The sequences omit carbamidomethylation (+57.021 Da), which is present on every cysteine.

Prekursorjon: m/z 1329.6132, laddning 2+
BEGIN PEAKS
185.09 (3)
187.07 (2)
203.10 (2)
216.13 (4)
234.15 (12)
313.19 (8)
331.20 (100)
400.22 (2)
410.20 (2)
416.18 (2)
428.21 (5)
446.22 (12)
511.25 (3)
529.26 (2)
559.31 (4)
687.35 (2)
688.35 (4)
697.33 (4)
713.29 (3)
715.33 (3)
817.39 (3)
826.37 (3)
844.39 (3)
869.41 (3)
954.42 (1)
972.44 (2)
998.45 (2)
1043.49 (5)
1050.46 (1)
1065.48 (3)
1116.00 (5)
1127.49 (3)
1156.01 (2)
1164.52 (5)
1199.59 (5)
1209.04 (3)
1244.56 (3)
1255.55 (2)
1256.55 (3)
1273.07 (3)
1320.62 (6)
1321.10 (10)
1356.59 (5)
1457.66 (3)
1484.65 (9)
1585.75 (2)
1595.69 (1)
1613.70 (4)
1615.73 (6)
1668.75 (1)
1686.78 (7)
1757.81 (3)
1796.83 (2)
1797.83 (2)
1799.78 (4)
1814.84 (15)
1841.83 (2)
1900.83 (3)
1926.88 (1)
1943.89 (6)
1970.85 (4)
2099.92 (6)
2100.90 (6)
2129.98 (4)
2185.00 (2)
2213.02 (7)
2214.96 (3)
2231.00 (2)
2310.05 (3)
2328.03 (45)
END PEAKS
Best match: LGAGETWEGATQEERPEEEIDPSK (0.99)
Modifications: none
Calculated mass: 2657.2093 Da
Matched intensity: 87%
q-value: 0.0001
Protein match: Uncharacterized protein (MXAN_4157, Q1D4U1)
Protein's organism: Myxococcus xanthus
Peak labels: 185.09 -> internal PS, 187.07 -> internal GE, 216.13 -> y2-H2O, 234.15 -> y2, 313.19 -> y3-H2O, 331.20 -> y3, 400.22 -> a5, 410.20 -> b5-H2O, 428.21 -> b5, 446.22 -> y4, 511.25 -> b6-H2O, 529.26 -> b6, 559.31 -> y5, 687.35 -> a7, 688.35 -> y6, 697.33 -> b7-H2O, 713.29 -> internal PEEEID, 715.33 -> b7, 817.39 -> y7, 826.37 -> b8-H2O, 844.39 -> b8, 954.42 -> b10-H2O, 972.44 -> b10, 1043.49 -> y9, 1050.46 -> b19++, 1065.48 -> y18++, 1116.00 -> y19++, 1156.01 -> b21-NH3++, 1164.52 -> b21++, 1199.59 -> y10, 1209.04 -> y21++, 1244.56 -> y22++, 1256.55 -> b23++, 1273.07 -> y23++, 1320.62 -> parent-H2O++, 1321.10 -> parent-NH3++, 1457.66 -> y12, 1585.75 -> y13, 1615.73 -> b15, 1668.75 -> y14-H2O, 1686.78 -> y14, 1757.81 -> y15, 1796.83 -> y16-H2O, 1797.83 -> y16-NH3, 1814.84 -> y16, 1841.83 -> b17, 1926.88 -> y17-NH3, 1943.89 -> y17, 1970.85 -> b18, 2099.92 -> b19, 2129.98 -> y18, 2185.00 -> a20, 2213.02 -> b20, 2231.00 -> y19, 2328.03 -> b21

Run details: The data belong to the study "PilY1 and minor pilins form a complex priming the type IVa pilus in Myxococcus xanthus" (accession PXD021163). The sample derives from Myxococcus xanthus DK 1622. Sample conditions: strain: DK1622 derivative. Proteolysis: trypsin. The data come from Q Exactive.